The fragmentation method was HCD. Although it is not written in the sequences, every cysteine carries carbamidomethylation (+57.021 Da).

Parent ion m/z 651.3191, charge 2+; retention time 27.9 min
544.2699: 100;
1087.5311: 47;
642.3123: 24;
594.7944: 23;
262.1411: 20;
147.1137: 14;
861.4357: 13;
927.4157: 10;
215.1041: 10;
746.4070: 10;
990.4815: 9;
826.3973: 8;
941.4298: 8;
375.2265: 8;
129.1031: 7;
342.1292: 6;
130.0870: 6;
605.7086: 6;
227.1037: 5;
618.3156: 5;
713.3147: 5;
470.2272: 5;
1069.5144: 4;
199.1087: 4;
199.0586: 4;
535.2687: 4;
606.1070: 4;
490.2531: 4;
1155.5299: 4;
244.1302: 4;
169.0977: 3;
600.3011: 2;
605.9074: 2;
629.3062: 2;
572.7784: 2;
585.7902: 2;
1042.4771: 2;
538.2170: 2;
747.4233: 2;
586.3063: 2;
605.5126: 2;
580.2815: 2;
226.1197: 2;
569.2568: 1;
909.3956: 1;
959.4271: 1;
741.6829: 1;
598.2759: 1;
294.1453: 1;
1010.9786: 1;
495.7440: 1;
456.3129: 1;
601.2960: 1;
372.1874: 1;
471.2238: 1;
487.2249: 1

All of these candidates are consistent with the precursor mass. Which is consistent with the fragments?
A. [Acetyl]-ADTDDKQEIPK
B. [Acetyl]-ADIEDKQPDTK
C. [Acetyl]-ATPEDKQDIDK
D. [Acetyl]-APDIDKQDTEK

Choice C, [Acetyl]-ATPEDKQDIDK. Number of matched b and y ions: 3 for A, 4 for B, 15 for C and 3 for D.

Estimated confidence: 99%
Assignments:
544.2699 → y9^2
1087.5311 → y9
642.3123 → precursor-H2O^2
594.7944 → y10^2
262.1411 → y2
147.1137 → y1
861.4357 → y7
927.4157 → b8
215.1041 → b2
746.4070 → y6
990.4815 → y8
375.2265 → y3
129.1031 → y1-H2O
342.1292 → int(PED)
130.0870 → y1-NH3
227.1037 → int(PE)
618.3156 → y5
713.3147 → int(PEDKQD)
470.2272 → int(PEDK)
1069.5144 → y9-H2O
199.1087 → int(TP)
535.2687 → y9-H2O^2
490.2531 → y4
1155.5299 → b10
244.1302 → y2-H2O
600.3011 → y5-H2O
585.7902 → y10-H2O^2
538.2170 → b5-H2O
569.2568 → b10-H2O^2
909.3956 → b8-H2O
294.1453 → b3-H2O
495.7440 → y8^2
372.1874 → int(DKQ)